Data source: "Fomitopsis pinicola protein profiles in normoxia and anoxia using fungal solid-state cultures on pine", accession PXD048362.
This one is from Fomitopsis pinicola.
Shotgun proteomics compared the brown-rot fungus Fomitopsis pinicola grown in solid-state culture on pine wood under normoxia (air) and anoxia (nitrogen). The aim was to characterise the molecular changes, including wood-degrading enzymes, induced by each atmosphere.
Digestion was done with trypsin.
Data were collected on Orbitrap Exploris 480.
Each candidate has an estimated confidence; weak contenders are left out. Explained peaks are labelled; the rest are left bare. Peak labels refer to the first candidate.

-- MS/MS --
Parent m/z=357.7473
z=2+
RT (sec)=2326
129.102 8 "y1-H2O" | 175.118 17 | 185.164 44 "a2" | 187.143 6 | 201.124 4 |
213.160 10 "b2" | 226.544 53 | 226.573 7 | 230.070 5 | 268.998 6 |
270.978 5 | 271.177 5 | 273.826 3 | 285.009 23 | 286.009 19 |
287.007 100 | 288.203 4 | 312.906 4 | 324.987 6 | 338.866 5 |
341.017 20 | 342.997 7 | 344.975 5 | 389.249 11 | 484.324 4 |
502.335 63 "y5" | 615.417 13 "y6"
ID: VIGAVKK - fairly confident
Bonds covered: 2 of 6; Source protein: Uncharacterized protein (FOMPIDRAFT_1113278, S8ENZ5); Location: 450-456